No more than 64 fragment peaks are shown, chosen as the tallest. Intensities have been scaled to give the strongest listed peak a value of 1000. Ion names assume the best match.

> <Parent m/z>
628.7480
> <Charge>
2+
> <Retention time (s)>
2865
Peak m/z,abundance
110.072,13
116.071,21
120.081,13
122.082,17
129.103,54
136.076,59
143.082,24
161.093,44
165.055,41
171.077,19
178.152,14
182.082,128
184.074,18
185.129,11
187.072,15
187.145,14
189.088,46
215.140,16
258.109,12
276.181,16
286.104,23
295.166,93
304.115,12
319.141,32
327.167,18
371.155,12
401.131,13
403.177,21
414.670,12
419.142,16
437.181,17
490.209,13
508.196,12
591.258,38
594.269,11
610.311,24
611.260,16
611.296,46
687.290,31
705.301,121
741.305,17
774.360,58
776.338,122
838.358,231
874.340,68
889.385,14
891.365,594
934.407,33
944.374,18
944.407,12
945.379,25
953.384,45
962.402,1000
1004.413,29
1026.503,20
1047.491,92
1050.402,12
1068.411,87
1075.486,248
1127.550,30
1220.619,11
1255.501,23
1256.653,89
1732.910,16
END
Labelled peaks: 110.072 immonium H, 120.081 immonium F, 136.076 immonium Y, 161.093 a2, 171.077 b2-H2O, 182.082 y1, 189.088 b2, 286.104 b3-H2O, 304.115 b3, 319.141 y2, 371.155 y5^2+, 401.131 b4-H2O, 419.142 b4, 594.269 y4, 741.305 y5, 774.360 y6-CH4SO, 838.358 y6, 889.385 y7-CH4SO, 953.384 y7, 1004.413 y8-CH4SO, 1050.402 y8-H2O, 1068.411 y8
Top candidate: STDDPM[+15.9949]QFHY
Est. probability: 0.99
Mods: oxidation on M6
Elemental formula: C54H73N13O20S
Share of listed intensity explained: 23%
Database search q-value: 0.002
Neutral mass: 1255.481 Da
Order taken from the database: S1-T2, Q7-F8
Likely also present: RMDSTNADALY (2+, m/z 628.78): 295.166 y2, 403.177 b3, 490.209 b4, 591.258 b5, 705.301 b6, 776.338 b7, 891.365 b8, 962.402 b9, 1075.486 b10

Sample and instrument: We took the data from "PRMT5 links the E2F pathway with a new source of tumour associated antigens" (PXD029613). Sampled organism(s): Homo sapiens. Digestion enzyme: none used. The instrument was Orbitrap Fusion Lumos.